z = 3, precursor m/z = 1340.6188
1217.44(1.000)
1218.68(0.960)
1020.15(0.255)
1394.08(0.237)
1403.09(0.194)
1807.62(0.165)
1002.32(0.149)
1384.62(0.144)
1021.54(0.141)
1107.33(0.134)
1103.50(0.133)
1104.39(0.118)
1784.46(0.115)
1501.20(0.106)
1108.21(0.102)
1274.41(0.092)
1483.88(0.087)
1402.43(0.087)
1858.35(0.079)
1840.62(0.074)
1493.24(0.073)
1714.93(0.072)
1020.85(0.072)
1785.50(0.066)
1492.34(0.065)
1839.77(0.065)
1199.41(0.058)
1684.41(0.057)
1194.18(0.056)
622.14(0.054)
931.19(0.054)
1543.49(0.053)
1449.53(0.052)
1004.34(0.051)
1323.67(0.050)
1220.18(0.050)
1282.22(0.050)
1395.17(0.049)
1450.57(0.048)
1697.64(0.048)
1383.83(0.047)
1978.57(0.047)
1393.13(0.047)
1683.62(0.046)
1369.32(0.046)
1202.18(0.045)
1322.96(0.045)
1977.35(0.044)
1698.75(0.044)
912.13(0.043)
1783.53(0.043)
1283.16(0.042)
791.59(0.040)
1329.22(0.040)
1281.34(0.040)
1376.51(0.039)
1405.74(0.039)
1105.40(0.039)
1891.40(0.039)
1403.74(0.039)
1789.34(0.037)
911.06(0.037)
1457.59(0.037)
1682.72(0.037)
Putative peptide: (tmt)-SLTGQNTATNPPGLTGVGFSSSSSSSSSSSPSNENATSNS
Match confidence: 0.90
Molecular formula: C158[13C]4H260N47[15N]O71
Error: +0.8 ppm
Cleavages seen: 8 of 39
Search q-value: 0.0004
From protein: E3 ubiquitin-protein ligase RNF126 (Rnf126, Q91YL2)
Taxon: Mus musculus
Annotated peaks:
| m/z | ion |
|---|---|
| 931.19 | b7 |
| 1002.32 | b8 or y10-H2O |
| 1020.15 | y10 |
| 1103.50 | b9 |
| 1104.39 | b9 isotope |
| 1107.33 | y11 |
| 1108.21 | y11 isotope |
| 1194.18 | y12 |
| 1199.41 | b10-H2O |
| 1217.44 | b10 |
| 1274.41 | b25-H2O²⁺ or b25-NH3²⁺ |
| 1281.34 | y13 |
| 1501.20 | b30²⁺ |
| 1682.72 | b15 |
| 1683.62 | b15 isotope |

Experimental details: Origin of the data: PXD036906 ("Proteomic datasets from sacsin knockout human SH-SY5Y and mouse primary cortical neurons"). The biological material was derived from Mus musculus. Proteins were cut into peptides with trypsin. Acquired with CID fragmentation. Fragment masses are of low resolution, good to about 0.5 m/z.